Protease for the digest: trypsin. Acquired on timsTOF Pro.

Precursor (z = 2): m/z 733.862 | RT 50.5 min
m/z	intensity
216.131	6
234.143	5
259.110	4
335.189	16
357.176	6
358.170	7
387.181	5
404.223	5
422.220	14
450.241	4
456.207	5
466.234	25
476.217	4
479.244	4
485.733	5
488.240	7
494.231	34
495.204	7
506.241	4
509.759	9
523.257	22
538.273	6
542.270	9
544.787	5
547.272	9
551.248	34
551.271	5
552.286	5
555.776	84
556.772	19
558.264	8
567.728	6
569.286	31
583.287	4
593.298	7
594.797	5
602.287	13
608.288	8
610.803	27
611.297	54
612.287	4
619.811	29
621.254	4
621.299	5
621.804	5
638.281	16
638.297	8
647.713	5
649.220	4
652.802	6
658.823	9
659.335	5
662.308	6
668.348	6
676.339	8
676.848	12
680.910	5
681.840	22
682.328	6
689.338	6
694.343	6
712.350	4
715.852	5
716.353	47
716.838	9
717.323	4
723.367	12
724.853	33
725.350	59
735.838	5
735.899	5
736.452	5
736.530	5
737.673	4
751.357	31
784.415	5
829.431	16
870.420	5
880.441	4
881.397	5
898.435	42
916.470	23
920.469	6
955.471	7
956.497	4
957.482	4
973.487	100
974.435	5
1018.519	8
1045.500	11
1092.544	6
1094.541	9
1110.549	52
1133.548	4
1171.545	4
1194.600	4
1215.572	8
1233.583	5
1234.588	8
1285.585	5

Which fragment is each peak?
- 234.143: y2
- 335.189: y3
- 422.220: y4
- 569.286: y5
- 716.353: y6
- 829.431: y7
- 916.470: y8
- 973.487: y9
- 1110.549: y10
- 555.776: y10^2
- 619.811: y11^2
- 676.339: y12^2
- 357.176: b3
- 494.231: b4
- 551.248: b5
- 638.281: b6
- 751.357: b7
- 898.435: b8
- 1045.500: b9
- 523.257: b9^2
- 1233.583: b11
- 216.131: y2-18
- 551.271: y5-18
- 955.471: y9-18
- 1092.544: y10-18
- 547.272: y10-17^2
- 610.803: y11-18^2
- 611.297: y11-17^2
- 476.217: b4-18
- 621.254: b6-17
- 881.397: b8-17
- 558.264: b10-17^2
- 1215.572: b11-18
- 608.288: b11-18^2
- 466.234: a4
- 723.367: a7
- 724.853: parent-18^2
- 725.350: parent-17^2

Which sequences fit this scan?
  DLQHGSLFFSTSK: 99%

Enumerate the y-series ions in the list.
y2, y3, y4, y5, y6, y7, y8, y9, y10, y11 and y12.

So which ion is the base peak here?
Identity of m/z 973.487: y9 - the last 9 residues (GSLFFSTSK), charge 1+.

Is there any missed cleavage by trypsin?
Count: 0.

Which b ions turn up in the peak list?
b3, b4, b5, b6, b7, b8, b9 and b11.